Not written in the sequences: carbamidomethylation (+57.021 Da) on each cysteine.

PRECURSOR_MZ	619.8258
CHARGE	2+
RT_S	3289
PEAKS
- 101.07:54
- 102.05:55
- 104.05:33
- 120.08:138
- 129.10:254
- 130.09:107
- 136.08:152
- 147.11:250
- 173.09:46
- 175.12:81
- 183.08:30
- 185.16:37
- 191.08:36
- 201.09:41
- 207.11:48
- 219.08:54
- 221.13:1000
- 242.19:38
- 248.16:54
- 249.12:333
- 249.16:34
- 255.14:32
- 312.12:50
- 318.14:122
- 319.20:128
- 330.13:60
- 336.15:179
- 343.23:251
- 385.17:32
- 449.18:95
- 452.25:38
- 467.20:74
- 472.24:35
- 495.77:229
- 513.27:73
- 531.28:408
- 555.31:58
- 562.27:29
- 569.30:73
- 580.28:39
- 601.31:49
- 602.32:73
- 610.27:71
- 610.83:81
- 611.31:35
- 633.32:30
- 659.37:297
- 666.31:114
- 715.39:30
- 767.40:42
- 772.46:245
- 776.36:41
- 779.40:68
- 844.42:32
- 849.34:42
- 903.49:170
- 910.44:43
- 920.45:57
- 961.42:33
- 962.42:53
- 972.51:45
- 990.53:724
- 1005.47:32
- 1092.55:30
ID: TFSMIKPDATK 99%
Monoisotopic mass: 1237.6377 Da | Mass error: -0.5 ppm | Matched intensity: 75% | Bonds covered: 9 of 10 | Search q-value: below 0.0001
Peak assignments:
104.05: imm(M)
120.08: imm(F)
129.10: y1-H2O
130.09: y1-NH3
147.11: y1
173.09: int. AT
191.08: int. SM-CO
219.08: int. SM
221.13: a2
242.19: int. IK
248.16: y2
249.12: b2
318.14: b3-H2O
319.20: y3
336.15: b3
385.17: int. PDAT
449.18: b4-H2O
452.25: y8^2
467.20: b4
495.77: y9^2
513.27: y5-H2O
531.28: y5
562.27: b5-H2O
569.30: y10^2
580.28: b5
610.83: prec-H2O^2
611.31: prec-NH3^2
659.37: y6
772.46: y7
903.49: y8
920.45: b8
972.51: y9-H2O
990.53: y9
Probable co-eluting peptide: EAEMLTAEAM[+15.9949]K, 2+, precursor 620.28. Ions: b2 201.09, b3 330.13, y6 666.31, y7 779.40, y8 910.44

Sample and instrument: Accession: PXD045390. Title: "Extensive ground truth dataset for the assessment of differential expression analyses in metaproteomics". enzyme=trypsin. Tandem mass spectra were obtained on Orbitrap Exploris 480 by means of HCD fragmentation.